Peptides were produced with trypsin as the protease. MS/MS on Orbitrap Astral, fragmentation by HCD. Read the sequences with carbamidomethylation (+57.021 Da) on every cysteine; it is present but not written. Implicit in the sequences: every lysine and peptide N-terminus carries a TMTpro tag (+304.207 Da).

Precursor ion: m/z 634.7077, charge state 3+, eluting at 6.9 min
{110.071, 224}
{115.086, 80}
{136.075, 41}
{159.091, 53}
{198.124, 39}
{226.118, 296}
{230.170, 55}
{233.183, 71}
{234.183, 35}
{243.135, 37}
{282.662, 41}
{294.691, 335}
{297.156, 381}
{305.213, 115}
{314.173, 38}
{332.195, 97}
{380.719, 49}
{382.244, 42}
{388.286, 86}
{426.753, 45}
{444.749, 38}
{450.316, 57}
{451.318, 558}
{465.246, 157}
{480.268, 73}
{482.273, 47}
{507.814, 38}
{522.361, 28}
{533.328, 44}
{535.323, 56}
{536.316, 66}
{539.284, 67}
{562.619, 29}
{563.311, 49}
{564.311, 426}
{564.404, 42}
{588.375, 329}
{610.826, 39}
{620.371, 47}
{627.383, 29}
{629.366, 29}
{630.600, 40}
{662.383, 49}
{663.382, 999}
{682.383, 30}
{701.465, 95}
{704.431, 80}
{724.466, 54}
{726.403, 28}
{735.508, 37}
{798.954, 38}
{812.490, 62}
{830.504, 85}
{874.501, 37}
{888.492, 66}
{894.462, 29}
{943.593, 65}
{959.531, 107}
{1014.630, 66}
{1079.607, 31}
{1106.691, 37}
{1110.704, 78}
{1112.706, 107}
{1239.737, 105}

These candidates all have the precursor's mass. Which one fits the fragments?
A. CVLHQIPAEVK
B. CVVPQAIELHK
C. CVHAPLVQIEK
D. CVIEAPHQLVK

Candidate B: CVVPQAIELHK. Ion types: b and y; matched: 4 for A, 16 for B, 4 for C and 4 for D.

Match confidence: almost certain, 99%
Interpreted peaks: 110.071: imm H | 198.124: int(PQ-CO) | 226.118: int(PQ) | 243.135: int(IE) | 294.691: y2²⁺ | 297.156: int(PQA) | 305.213: intact tag | 314.173: int(AIE) | 451.318: y1 | 465.246: b1 | 507.814: y6²⁺ | 536.316: a2 | 539.284: int(PQAIE) | 564.311: b2 | 588.375: y2 | 620.371: y8²⁺ | 663.382: b3 | 701.465: y3 | 726.403: b10²⁺ | 812.490: y4-H2O | 830.504: y4 | 888.492: b5 | 943.593: y5 | 959.531: b6 | 1014.630: y6 | 1239.737: y8